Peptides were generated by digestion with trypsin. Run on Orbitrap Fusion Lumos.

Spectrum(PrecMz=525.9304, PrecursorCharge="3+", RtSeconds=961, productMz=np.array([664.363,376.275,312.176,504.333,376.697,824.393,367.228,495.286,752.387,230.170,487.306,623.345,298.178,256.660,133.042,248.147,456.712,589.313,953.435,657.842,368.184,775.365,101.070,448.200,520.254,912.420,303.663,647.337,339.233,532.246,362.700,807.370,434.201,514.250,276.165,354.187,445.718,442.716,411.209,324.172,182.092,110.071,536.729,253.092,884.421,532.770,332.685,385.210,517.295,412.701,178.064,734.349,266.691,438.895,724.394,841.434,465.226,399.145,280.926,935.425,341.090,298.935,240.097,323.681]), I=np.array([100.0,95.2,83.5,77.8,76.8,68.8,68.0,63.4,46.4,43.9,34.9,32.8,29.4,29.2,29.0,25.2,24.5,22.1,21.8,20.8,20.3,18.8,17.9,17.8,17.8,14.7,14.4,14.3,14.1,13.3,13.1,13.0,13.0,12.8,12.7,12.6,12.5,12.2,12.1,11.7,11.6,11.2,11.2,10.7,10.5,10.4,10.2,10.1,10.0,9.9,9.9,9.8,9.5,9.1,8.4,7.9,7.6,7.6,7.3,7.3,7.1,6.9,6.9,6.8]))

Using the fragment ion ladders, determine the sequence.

Precursor m/z 525.9304, charge 3+, neutral mass 1574.769 Da.

y ions read from the C-terminal end; the starting point is water plus a proton (19.018):
y1 376.275: +357.257 = K(+229.16)
y2 504.333: +128.058 = Q
y3 664.363: +160.030 = C(+57.02)
y4 824.393: +160.030 = C(+57.02)
y5 953.435: +129.042 = E
MH+ minus the last y ion: 622.34 = an unresolved gap

Take a proton (1.007) as the start and read the b series from the N-terminus:
b1 367.228: +366.221 = H with the terminal +229.16
b2 495.286: +128.058 = Q
b3 623.345: +128.059 = Q
b4 752.387: +129.042 = E
b5 912.420: +160.033 = C(+57.02)
Delta (MH+ - H2O - last b): 645.35 = an unresolved gap

The peptide [TMT6plex]-HQQEC[Carbamidomethyl]C[Carbamidomethyl]QK[TMT6plex] is the match, with a theoretical mass of 1574.770 Da.

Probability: 99%
Assignments:
m/z 664.363: y3
m/z 376.275: y1
m/z 312.176: b3^2
m/z 504.333: y2
m/z 376.697: b4^2
m/z 824.393: y4
m/z 367.228: b1
m/z 495.286: b2
m/z 752.387: b4
m/z 230.170: cleaved tag
m/z 487.306: y2-NH3
m/z 623.345: b3
m/z 133.042: immonium C(cam)
m/z 248.147: b2^2
m/z 456.712: b5^2
m/z 953.435: y5
m/z 368.184: b4-NH3^2
m/z 101.070: immonium Q
m/z 448.200: b5-NH3^2
m/z 520.254: precursor-NH3^3
m/z 912.420: b5
m/z 303.663: b3-NH3^2
m/z 647.337: y3-NH3
m/z 339.233: a1
m/z 532.246: y6-H2O^2
m/z 807.370: y4-NH3
m/z 324.172: y3-NH3^2
m/z 110.071: immonium H
m/z 536.729: b6^2
m/z 884.421: a5
m/z 332.685: y3^2
m/z 412.701: y4^2
m/z 724.394: a4
m/z 935.425: y5-H2O